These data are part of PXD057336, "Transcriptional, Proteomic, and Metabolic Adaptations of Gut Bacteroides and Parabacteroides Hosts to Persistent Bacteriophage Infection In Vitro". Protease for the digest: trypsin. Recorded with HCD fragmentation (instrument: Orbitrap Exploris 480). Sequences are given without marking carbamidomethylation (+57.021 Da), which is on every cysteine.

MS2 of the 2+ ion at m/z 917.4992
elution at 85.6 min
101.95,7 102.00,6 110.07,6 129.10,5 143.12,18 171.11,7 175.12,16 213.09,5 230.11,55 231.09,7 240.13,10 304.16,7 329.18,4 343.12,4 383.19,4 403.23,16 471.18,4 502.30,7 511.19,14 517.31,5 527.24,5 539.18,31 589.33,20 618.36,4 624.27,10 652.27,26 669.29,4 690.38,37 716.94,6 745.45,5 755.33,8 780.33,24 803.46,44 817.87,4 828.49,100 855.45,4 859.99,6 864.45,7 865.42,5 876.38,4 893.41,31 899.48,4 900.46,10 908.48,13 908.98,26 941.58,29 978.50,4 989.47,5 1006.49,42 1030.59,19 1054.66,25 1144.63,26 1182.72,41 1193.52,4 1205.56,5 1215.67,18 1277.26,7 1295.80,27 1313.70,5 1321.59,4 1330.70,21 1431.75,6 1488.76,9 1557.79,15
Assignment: DNDGHLQLIPLTTIQR - 0.99
Formula: C79H132N24O26 | Calculated mass: 1832.9745 Da | Error: +5.1 ppm | Share of listed intensity explained: 52% | Bonds covered: 11 of 15 | Protein: site-specific DNA-methyltransferase (adenine-specific) (DWX27_01965, A0A412PJZ8) | Protein positions: 776-791 | Observed mass: 1832.984 Da | Stretches of unproven order: N2-D3, P10-L11, T13-Q15
Labelled peaks: immonium H (110.07), y1 (175.12), a5 (511.19), y4 (517.31), b5 (539.18), y5 (618.36), a6 (624.27), b6 (652.27), y12^2 (716.94), y13^2 (745.45), b7 (780.33), y7 (828.49), y15^2 (859.99), a8 (865.42), b8-NH3 (876.38), b8 (893.41), p-NH3^2 (908.98), y8 (941.58), a9 (978.50), b9-NH3 (989.47), b9 (1006.49), y9 (1054.66), y10 (1182.72), y11 (1295.80)